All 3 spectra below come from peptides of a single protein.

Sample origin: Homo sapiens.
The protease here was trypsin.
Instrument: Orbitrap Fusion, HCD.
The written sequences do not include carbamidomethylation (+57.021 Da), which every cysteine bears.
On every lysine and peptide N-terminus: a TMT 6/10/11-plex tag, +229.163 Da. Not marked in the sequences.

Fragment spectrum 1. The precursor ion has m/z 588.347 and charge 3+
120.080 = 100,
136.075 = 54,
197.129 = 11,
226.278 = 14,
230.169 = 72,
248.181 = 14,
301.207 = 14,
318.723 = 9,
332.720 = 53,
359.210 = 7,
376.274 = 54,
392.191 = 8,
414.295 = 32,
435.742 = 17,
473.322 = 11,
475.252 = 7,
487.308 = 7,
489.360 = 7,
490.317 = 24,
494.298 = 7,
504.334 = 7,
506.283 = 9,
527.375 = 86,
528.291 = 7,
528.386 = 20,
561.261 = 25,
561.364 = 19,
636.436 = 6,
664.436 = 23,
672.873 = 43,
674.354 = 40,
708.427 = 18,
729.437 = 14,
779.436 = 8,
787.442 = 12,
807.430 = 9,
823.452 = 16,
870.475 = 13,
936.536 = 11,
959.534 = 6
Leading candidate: ALLHYLDFGQK, probability 99%
Explained peaks:
- F immonium, 120.080
- Y immonium, 136.075
- tag ion, 230.169
- b1, 301.207
- b4^2, 332.720
- y1, 376.274
- b2, 414.295
- y2-NH3, 487.308
- y2, 504.334
- b3, 527.375
- y3, 561.364
- a4, 636.436
- b4, 664.436
- y4, 708.427
- y5, 823.452
- y6, 936.536

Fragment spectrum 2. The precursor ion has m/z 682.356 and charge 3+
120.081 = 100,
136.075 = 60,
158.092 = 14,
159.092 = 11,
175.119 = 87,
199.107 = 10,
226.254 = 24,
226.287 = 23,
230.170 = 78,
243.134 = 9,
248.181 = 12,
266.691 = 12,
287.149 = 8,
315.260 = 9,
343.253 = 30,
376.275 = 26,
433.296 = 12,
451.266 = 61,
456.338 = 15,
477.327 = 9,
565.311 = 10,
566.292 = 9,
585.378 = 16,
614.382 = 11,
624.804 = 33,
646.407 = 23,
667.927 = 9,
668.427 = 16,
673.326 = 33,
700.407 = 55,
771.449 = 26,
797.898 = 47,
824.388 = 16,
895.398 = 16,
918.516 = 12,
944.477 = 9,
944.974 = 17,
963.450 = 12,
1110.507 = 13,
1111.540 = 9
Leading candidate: LLEDAFFREEDYIR, probability 99%
Explained peaks:
- F immonium, 120.081
- Y immonium, 136.075
- y1-NH3, 158.092
- y1, 175.119
- tag ion, 230.170
- int(LE), 243.134
- a1, 315.260
- b1, 343.253
- y3, 451.266
- b2, 456.338
- y4, 566.292
- b3, 585.378
- y10^2, 673.326
- b4, 700.407
- b5, 771.449
- b11^2, 797.898
- y6, 824.388
- b6, 918.516
- y7-NH3, 963.450
- y8-NH3, 1110.507

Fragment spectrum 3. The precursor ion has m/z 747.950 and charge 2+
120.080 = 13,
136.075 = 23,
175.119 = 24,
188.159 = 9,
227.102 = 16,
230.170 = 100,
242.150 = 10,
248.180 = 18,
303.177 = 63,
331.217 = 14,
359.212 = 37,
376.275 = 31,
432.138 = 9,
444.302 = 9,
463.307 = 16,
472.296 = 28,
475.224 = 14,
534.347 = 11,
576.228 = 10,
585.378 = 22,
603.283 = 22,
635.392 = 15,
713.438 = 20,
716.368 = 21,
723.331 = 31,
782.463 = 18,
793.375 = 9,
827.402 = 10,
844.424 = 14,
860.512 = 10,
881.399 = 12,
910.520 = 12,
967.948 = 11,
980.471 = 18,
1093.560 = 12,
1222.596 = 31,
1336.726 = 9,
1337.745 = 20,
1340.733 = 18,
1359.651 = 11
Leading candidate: ELLQFTASK, probability 99%
Explained peaks:
- F immonium, 120.080
- tag ion, 230.170
- a1, 331.217
- b1, 359.212
- y1, 376.275
- a2, 444.302
- y2, 463.307
- b2, 472.296
- y3, 534.347
- b3, 585.378
- y4, 635.392
- b4, 713.438
- y5, 782.463
- b5, 860.512
- y6, 910.520

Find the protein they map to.
Probable ATP-dependent RNA helicase DHX34 (DHX34, Q14147).

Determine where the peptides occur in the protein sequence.
LLEDAFFREEDYIR (38-51), ALLHYLDFGQK (136-146), ELLQFTASK (986-994).

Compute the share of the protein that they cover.
covered=34; length=1143 residues; coverage=3%